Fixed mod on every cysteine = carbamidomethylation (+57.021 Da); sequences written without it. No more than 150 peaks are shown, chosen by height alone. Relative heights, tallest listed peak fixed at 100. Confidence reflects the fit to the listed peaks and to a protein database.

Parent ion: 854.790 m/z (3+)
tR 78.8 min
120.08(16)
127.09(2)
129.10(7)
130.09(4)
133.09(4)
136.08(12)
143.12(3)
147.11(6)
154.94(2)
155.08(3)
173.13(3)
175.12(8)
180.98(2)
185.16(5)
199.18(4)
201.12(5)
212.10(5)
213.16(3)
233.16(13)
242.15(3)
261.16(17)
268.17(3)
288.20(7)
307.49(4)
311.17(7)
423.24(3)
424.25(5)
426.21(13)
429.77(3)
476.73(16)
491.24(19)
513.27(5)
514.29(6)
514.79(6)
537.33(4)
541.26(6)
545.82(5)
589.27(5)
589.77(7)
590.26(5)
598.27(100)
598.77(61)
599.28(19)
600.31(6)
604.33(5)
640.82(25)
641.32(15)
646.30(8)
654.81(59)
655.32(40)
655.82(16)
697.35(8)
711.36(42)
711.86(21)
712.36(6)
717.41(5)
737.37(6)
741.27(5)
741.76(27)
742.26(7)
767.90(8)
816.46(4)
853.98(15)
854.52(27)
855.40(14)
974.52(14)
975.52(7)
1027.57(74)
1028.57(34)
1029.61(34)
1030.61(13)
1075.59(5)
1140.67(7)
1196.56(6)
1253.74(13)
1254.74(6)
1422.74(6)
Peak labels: y1 +K = 147.11 | y4 +SQE = 491.24 | y5 +L = 604.33 | y6 +L = 717.41 | y9 +PNV = 1027.57 | y9²⁺ = 514.29 | y10 +I = 1140.67 | y11 +L = 1253.74 | b4 = 513.27 | b5 +S = 600.31 | b6 +H = 737.37 | b7²⁺ +N = 426.21 | b8²⁺ +T = 476.73 | b10²⁺ +QD = 598.27 | b11²⁺ +I = 654.81 | b12²⁺ +L = 711.36 | b13²⁺ +I = 767.90 | y1-H2O = 129.10 | y1-NH3 = 130.09 | b10-H2O²⁺ = 589.27 | b11-NH3²⁺ = 646.30 | IS-CO internal = 173.13 | VL-CO internal = 185.16 | IS internal = 201.12 | PN internal = 212.10 | VL internal = 213.16 | PNV internal = 311.17 | IPNV internal = 424.25 | PNVLL internal = 537.33 | b10-H2O²⁺ iso1 = 589.77 | b10²⁺ iso1 = 598.77 | b10²⁺ iso2 = 599.28 | b11²⁺ iso1 = 655.32 | b11²⁺ iso2 = 655.82 | b12²⁺ iso1 = 711.86 | b12²⁺ iso2 = 712.36 | y9 iso1 = 1028.57 | y11 iso1 = 1254.74
Interpretation: RENISHNTQDILIPNVLLSQEK picked at isotope +1, 90%
Modified residues: none
Bonds covered: 13 of 21
Measured neutral mass: 2561.348 Da (M+1 peak)
Order taken from the database: R1-I4, Q9-D10, P14-V16, S19-E21

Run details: The sample was taken from Homo sapiens. Experimental condition: run type: fraction series; strain: HEK293; material: cells; dose: 1 mg peptide; fraction: 03. The digesting enzyme was trypsin. Tandem mass spectra were obtained by HCD.